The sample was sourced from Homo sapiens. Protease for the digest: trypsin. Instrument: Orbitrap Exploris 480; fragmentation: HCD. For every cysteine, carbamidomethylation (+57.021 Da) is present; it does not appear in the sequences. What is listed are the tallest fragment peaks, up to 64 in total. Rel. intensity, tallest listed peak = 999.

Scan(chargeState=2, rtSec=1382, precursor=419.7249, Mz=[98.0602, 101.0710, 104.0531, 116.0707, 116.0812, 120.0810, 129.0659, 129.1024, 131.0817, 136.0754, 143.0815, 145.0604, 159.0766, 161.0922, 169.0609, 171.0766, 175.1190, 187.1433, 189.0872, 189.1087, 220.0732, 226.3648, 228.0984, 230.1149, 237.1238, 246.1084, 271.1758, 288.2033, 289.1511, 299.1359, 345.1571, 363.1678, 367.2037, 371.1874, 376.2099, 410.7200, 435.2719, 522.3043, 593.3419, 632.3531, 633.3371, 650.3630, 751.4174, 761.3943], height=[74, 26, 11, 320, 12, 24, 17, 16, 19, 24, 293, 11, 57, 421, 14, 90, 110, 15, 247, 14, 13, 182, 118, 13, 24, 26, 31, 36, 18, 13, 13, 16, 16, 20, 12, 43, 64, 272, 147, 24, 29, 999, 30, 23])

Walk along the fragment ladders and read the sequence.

The uncharged mass of the precursor at m/z 419.7249 (2+) is 837.435 Da.

y ladder as read from the C-terminus, with water plus a proton (19.018) as the base:
y1 175.1190: +156.1012 = R
y2 288.2033: +113.0843 = L/I
y3 435.2719: +147.0686 = F
y4 522.3043: +87.0324 = S
y5 593.3419: +71.0376 = A
y6 650.3630: +57.0211 = G
y7 751.4174: +101.0544 = T
Final y -> MH+: 87.03 = S

b ladder from the N-terminus, baseline proton = 1.007:
b2 189.0872: +188.0799 = a gap, perhaps G + M, or S + T
b3 246.1084: +57.0212 = G

Answer: the peptide is STGASFIR, with calculated mass 837.434 Da. The mass differences alone cannot distinguish L from I.

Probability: 99%
Ions assigned:
ion	m/z
internal GA-CO	101.0710
imm F	120.0810
internal GA	129.0659
internal TG-CO	131.0817
internal TG	159.0766
a2	161.0922
b2-H2O	171.0766
y1	175.1190
b2	189.0872
b3-H2O	228.0984
internal TGA	230.1149
b3	246.1084
y2-NH3	271.1758
y2	288.2033
b4-H2O	299.1359
internal GASF	363.1678
y7-H2O²⁺	367.2037
y7²⁺	376.2099
prec-H2O²⁺	410.7200
y3	435.2719
y4	522.3043
y5	593.3419
y6-H2O	632.3531
y6-NH3	633.3371
y6	650.3630
y7	751.4174